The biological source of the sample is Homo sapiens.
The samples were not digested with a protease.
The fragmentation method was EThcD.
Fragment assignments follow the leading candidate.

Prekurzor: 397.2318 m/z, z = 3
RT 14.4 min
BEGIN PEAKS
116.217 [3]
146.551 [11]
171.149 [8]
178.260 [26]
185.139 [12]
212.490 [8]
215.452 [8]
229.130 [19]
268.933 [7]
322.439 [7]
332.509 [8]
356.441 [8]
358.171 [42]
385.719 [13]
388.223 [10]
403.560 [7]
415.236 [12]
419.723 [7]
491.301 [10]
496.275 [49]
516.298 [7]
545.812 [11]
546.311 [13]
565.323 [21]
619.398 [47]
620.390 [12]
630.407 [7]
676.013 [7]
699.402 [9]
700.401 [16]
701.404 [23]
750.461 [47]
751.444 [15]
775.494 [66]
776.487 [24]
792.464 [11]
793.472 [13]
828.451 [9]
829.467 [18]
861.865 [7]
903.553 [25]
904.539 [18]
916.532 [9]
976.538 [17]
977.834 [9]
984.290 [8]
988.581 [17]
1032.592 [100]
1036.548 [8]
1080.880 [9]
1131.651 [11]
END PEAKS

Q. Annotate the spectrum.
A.
a2 171.149
c4 491.301
y7++ 496.275
y8++ 545.812
y8++ isotope 546.311
c5 619.398
y5-NH3 699.402
z5 700.401
z5+H 701.404
c6 775.494
z6 828.451
z6+H 829.467
c7 903.553
z7+H 976.538
c8 1032.592

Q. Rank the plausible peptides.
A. VVFQKRQER
Posterior probability: 0.99
Not ruled out: none found

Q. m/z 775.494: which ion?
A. m/z 775.494: c6, the first 6 residues (VVFQKR), charge 1+.